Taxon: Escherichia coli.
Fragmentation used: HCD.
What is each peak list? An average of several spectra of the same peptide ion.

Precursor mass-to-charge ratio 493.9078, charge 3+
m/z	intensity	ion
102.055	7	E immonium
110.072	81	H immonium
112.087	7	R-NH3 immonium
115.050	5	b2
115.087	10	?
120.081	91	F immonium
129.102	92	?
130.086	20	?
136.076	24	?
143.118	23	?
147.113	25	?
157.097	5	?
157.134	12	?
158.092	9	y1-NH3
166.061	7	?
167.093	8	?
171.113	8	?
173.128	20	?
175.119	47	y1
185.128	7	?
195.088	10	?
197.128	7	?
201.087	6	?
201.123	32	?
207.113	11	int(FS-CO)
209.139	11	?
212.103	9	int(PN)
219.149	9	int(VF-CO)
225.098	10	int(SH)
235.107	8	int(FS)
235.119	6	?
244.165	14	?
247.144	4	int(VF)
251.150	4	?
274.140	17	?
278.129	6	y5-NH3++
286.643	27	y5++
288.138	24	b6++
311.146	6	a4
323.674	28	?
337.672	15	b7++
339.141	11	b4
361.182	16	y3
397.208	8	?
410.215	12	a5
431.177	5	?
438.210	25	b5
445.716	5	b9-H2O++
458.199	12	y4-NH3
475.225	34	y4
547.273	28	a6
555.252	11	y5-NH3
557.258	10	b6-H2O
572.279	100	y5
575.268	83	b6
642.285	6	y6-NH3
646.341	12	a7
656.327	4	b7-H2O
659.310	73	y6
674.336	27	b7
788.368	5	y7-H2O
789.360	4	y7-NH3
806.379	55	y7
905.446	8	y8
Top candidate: GGSHVHVFSPNGER [0.99]
Molecular formula: C63H94N22O20
Calculated monoisotopic mass: 1478.7015 Da
Intensity explained: 69%
Cleavages seen: 10 of 13
From protein: Uncharacterized protein YidR (yidR, P31455)
Protein positions: 136-149
Taxon: Escherichia coli
Residues the ladder does not order: S3-H4, G12-E13